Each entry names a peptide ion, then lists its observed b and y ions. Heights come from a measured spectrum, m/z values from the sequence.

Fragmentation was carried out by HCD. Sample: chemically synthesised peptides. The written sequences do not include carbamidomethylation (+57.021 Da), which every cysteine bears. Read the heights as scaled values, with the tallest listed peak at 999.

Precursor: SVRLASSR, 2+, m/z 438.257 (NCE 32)
175.119	999	y1
187.108	659	b2
262.151	90	y2
264.169	70	b5^2
343.209	250	b3
345.206	120	y6^2
349.183	190	y3
394.741	110	y7^2
420.220	699	y4
456.293	60	b4
527.330	260	b5
533.304	919	y5
614.362	250	b6
701.394	300	b7

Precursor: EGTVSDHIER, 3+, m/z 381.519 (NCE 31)
175.119	280	y1
277.656	879	y4^2
304.162	310	y2
335.169	260	y5^2
378.685	999	y6^2
417.246	629	y3
428.220	200	y7^2
554.305	400	y4
669.331	130	y5
756.363	320	y6
855.432	30	y7

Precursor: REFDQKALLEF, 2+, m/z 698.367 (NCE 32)
166.086	190	y1
286.151	60	b2
295.129	100	y2
402.704	80	b6^2
408.213	70	y3
433.219	110	b3
438.222	599	b7^2
494.764	779	b8^2
521.297	30	y4
548.246	999	b4
551.306	220	b9^2
615.828	240	b10^2
676.305	679	b5
804.400	519	b6
848.488	80	y7
875.437	410	b7
988.521	490	b8
1101.605	220	b9

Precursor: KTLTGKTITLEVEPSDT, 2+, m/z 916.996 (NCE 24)
235.092	20	y2
322.124	30	y3
419.177	999	y4
444.282	10	b4
548.220	120	y5
593.856	30	b11^2
629.398	50	b6
643.390	50	b12^2
647.288	30	y6
707.911	150	b13^2
730.446	10	b7
756.438	50	b14^2
776.331	40	y7
799.954	30	b15^2
843.530	70	b8
857.467	220	b16^2
889.415	10	y8
944.578	40	b9
990.463	20	y9
1057.662	90	b10
1186.704	80	b11
1285.773	170	b12
1389.711	10	y13
1414.815	509	b13
1490.758	10	y14

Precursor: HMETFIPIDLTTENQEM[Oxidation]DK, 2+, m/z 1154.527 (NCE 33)
147.113	60	y1
262.140	30	y2
269.107	819	b2
398.149	260	b3
409.175	90	y3
499.197	200	b4
538.218	60	y4
646.265	679	b5
666.276	30	y5
759.349	999	b6
780.319	150	y6
909.362	80	y7
969.486	30	b8
1010.410	80	y8
1084.513	30	b9
1111.457	80	y9
1224.541	80	y10
1339.568	70	y11
1549.705	310	y13

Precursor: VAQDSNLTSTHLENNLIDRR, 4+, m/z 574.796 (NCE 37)
166.114	280	y2^2
171.113	280	b2
175.119	300	y1
299.171	50	b3
331.220	460	y2
427.234	100	y10^3
446.247	50	y3
450.754	70	y7^2
460.916	30	y11^3
489.927	70	y12^3
515.275	130	y8^2
523.609	80	y13^3
559.331	20	y4
561.304	30	y14^3
571.817	250	y9^2
640.347	300	y10^2
690.871	260	y11^2
728.357	20	b7
734.387	739	y12^2
784.911	999	y13^2
829.405	20	b8
841.453	310	y14^2
898.474	160	y15^2
900.501	40	y7
941.990	290	y16^2
999.504	270	y17^2
1029.544	30	y8

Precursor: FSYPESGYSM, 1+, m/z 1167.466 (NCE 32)
150.058	40	y1
235.108	120	b2
237.090	310	y2
398.171	60	b3
400.154	80	y3
495.224	60	b4
544.207	150	y5
624.266	30	b5
673.250	40	y6
768.320	70	b7
770.303	999	y7
931.383	20	b8
933.366	190	y8